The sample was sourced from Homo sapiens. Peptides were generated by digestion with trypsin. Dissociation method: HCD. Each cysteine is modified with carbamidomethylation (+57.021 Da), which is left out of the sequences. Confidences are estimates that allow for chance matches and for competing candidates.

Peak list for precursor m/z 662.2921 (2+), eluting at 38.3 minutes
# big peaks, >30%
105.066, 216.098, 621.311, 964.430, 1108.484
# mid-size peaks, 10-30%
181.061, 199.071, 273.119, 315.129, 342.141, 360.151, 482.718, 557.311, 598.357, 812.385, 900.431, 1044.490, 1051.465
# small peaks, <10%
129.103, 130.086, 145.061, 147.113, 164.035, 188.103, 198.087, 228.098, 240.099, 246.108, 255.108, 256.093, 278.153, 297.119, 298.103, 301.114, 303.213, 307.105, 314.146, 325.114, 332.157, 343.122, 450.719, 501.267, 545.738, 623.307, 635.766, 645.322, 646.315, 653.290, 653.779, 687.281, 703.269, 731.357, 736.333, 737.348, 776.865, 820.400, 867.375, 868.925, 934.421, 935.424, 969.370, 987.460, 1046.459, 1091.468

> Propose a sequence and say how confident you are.
SQGSPMDPM(+15.99)VMK
Probability: 0.95
Other possibilities: none in contention

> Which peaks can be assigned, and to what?
b2: 216.098
y8: 964.430
y5: 621.311
y10: 1108.484
b3: 273.119
y8-CH4SO: 900.431
b4: 360.151
y8^2: 482.718
y10-CH4SO: 1044.490
b2-NH3: 199.071
b4-H2O: 342.141
y5-CH4SO: 557.311
y9: 1051.465
b4-NH3: 343.122
y6: 736.333
a4: 332.157
y2: 278.153
y1: 147.113
y1-H2O: 129.103
y7: 867.375
b3-NH3: 256.093
a2: 188.103
b2-H2O: 198.087
p-NH3^2: 653.779
int. GS: 145.061
y10-H2O^2: 545.738
y9-CH4SO: 987.460
y8-CH4SO^2: 450.719
b3-H2O: 255.108
y1-NH3: 130.086
p-H2O^2: 653.290
int. PMDPM(+15.99)V: 687.281
b7: 703.269